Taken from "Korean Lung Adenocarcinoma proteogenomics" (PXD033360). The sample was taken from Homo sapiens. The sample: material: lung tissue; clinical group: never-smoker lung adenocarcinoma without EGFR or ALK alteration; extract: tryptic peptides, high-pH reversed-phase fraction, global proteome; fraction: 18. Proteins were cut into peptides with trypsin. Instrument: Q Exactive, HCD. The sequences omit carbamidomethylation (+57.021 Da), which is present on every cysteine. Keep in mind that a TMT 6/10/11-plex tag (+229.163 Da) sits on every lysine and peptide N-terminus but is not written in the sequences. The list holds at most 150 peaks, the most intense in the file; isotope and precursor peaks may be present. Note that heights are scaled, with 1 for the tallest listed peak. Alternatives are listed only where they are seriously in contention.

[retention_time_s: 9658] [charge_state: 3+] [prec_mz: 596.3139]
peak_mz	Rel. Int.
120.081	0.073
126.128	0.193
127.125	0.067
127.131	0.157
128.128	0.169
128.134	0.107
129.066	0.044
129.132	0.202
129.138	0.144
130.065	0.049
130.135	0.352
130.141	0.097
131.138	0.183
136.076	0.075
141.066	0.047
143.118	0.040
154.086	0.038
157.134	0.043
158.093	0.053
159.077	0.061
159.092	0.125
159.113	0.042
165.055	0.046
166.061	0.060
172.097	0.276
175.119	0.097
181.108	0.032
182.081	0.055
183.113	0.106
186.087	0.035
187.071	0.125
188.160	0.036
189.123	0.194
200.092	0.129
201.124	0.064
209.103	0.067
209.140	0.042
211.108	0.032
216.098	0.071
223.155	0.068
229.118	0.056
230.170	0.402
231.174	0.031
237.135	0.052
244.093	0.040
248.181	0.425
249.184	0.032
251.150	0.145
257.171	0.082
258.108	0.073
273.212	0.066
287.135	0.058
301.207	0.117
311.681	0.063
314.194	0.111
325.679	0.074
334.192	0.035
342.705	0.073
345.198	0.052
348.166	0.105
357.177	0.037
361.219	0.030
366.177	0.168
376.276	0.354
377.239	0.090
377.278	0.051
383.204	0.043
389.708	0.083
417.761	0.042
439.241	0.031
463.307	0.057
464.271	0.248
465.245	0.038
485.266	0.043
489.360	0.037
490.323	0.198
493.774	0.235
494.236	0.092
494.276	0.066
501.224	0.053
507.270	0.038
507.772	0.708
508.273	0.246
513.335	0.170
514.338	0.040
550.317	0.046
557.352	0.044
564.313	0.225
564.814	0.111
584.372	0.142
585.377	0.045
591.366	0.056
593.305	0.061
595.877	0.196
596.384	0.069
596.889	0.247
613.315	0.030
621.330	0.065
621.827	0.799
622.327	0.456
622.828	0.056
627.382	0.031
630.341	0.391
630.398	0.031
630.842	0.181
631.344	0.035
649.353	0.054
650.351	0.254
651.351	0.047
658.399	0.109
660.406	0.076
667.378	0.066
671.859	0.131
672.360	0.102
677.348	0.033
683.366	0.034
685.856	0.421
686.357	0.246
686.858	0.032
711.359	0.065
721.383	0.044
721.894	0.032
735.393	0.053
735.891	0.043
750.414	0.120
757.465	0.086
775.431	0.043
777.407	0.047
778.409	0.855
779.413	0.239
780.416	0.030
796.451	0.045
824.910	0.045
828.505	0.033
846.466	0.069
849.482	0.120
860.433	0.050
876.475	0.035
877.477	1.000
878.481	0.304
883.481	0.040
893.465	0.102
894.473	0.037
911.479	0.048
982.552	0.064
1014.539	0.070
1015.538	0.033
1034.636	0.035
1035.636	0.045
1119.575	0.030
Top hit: AYWQVHLDQVEVA - confident, 99%
Modified residues: only the fixed ones; Calculated monoisotopic mass: 1785.9253 Da; Precursor mass error: -3.0 ppm; Matched intensity: 58%; Bonds covered: 11 of 12; Protein: Cathepsin D (CTSD, P07339); Location: 268-280; Precursor neutral mass: 1785.920 Da; Order taken from the database: V12-A13
Fragment assignments:
877.477 → b5
778.409 → b4
621.827 → b8++
507.772 → b6++
622.327 → b8++ M+1
685.856 → b9++
230.170 → cleaved tag
130.135 → reporter ion
878.481 → b5 M+1
650.351 → b3
464.271 → b2
686.357 → b9++ M+1
508.273 → b6++ M+1
779.413 → b4 M+1
564.313 → b7++
129.132 → reporter ion
189.123 → y2
126.128 → reporter ion
131.138 → reporter ion
128.128 → reporter ion
366.177 → internal-HLD
127.131 → reporter ion
251.150 → internal-HL
129.138 → reporter ion
159.092 → imm(W)
849.482 → a5
750.414 → a4
301.207 → b1
564.814 → b7++ M+1
128.134 → reporter ion
130.141 → reporter ion
494.236 → internal-HLDQ
136.076 → imm(Y)
216.098 → internal-DQ-CO
1014.539 → b6
223.155 → internal-HL-CO
127.125 → reporter ion
273.212 → a1
201.124 → internal-LD-CO
622.828 → b8++ M+2
229.118 → internal-LD
735.393 → b10++
237.135 → internal-VH
651.351 → b3 M+1
735.891 → b10++ M+1
209.140 → internal-VH-CO
244.093 → internal-DQ
465.245 → internal-VHLD
357.177 → internal-LDQ
677.348 → b9-NH3++
1015.538 → b6 M+1
686.858 → b9++ M+2
231.174 → cleaved tag M+1
1119.575 → y10-H2O
780.416 → b4 M+2
613.315 → b8-NH3++